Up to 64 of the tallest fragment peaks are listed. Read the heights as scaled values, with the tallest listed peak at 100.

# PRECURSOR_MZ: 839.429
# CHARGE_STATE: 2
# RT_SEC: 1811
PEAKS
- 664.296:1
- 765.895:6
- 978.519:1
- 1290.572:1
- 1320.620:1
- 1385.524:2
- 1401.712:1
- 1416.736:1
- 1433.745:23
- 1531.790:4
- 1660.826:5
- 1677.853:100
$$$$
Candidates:
  FPPPNFPGPRFPPPN [60%]
  other [40%]
Measured neutral mass: 1676.843 Da
Ions assigned: 765.895 is y14(2+); 978.519 is y9; 1433.745 is y13; 1677.853 is parent

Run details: The biological material was derived from Sus scrofa domesticus. Sample conditions: material: wound fluid from dressing; time: 24 hours post infection (day 1); extract: endogenous peptides (30 kDa filtrate). Proteins were cut into peptides with trypsin. The mass spectrometer used for acquisition was timsTOF HT.